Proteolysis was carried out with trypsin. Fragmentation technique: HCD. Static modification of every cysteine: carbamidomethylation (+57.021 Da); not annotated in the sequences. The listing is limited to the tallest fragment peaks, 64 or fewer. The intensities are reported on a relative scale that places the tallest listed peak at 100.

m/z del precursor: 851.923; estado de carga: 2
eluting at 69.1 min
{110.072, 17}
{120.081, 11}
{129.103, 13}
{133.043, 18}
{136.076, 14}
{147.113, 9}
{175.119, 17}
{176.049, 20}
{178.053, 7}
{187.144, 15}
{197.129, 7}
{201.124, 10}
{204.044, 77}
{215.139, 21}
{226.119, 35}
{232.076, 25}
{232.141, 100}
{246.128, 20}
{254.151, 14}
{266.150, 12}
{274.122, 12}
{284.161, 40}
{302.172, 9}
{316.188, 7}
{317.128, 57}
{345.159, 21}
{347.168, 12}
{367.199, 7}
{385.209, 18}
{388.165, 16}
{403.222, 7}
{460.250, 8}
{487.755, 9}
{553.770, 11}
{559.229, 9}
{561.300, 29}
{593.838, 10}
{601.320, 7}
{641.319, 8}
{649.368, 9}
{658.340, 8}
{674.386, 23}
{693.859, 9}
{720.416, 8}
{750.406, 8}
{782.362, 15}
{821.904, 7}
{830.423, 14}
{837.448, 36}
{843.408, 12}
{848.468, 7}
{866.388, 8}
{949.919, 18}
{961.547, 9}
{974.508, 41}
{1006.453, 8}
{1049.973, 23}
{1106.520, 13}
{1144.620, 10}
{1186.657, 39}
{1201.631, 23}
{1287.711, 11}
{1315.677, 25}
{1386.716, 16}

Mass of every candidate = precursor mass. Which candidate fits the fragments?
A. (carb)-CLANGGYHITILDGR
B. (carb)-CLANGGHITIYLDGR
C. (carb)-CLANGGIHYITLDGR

C: (carb)-CLANGGIHYITLDGR. b and y ions matched: 17 for A, 18 for B and 22 for C.

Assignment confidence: confident
Peak labels: [(175.119, "y1"), (232.141, "y2"), (347.168, "y3"), (460.250, "y4"), (561.300, "y5"), (674.386, "y6"), (837.448, "y7"), (974.508, "y8"), (487.755, "y8++"), (1144.620, "y10"), (1201.631, "y11"), (601.320, "y11++"), (1315.677, "y12"), (658.340, "y12++"), (1386.716, "y13"), (693.859, "y13++"), (750.406, "y14++"), (204.044, "b1"), (317.128, "b2"), (388.165, "b3"), (559.229, "b5"), (866.388, "b8"), (176.049, "a1"), (843.408, "parent-NH3++"), (187.144, "internal-IT-CO"), (197.129, "internal-IT-H2O"), (215.139, "internal-IT"), (110.072, "immonium H"), (133.043, "immonium C(cam)"), (136.076, "immonium Y")]